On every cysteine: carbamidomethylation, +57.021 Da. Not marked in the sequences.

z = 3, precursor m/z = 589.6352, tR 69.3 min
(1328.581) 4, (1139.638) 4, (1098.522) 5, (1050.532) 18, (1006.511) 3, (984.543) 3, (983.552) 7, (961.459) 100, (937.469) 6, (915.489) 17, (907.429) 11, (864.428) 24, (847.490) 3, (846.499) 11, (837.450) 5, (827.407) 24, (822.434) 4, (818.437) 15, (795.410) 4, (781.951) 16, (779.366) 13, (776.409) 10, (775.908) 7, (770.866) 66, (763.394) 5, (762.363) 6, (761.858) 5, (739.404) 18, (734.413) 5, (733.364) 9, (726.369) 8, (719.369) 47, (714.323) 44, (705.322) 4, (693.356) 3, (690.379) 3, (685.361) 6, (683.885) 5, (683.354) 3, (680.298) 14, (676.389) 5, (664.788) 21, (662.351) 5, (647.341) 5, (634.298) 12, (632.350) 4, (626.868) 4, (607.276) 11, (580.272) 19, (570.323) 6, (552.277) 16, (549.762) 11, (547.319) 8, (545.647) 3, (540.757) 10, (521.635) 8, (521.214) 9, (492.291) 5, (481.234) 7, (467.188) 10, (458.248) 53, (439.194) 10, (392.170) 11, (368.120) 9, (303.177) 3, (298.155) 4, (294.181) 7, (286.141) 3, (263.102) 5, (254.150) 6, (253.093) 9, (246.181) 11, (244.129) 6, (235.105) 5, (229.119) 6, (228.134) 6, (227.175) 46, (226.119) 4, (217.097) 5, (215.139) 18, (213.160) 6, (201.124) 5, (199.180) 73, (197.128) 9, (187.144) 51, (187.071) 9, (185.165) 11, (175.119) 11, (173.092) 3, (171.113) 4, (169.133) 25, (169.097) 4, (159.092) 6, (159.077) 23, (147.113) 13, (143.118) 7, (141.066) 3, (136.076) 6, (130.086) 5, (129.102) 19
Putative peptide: ILIVDDHPMVIEGCR 99%
Modifications: only the fixed ones
Theoretical neutral mass: 1765.8855 Da
Cleavages seen: 12 of 14
Protein match: DNA-binding response regulator (EHO51_16485, A0A3G8MBN0)
Location: 3-17
Identified fragments: 175.119 = y1, 199.180 = a2, 227.175 = b2, 368.120 = int. DDH, 392.170 = y3, 467.188 = int. VDDH, 481.234 = y8^2, 521.214 = y4, 540.757 = y9-18^2, 549.762 = y9^2, 607.276 = y10^2, 634.298 = y5, 664.788 = y11^2, 705.322 = y12-18^2, 714.323 = y12^2, 733.364 = y6, 761.858 = y13-18^2, 762.363 = y13-18^2+i, 770.866 = y13^2, 827.407 = y14^2, 961.459 = y8, 1098.522 = y9, 1328.581 = y11

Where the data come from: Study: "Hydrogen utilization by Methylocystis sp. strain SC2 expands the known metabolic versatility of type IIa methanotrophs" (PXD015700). Origin (species): Methylocystis hydrogenophila. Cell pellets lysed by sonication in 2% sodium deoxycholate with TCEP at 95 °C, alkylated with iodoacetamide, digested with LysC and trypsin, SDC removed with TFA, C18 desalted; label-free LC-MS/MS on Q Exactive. Conditions of this sample: strain: SC2; material: cells. The enzyme used for digestion was trypsin. MS instrument: Q Exactive.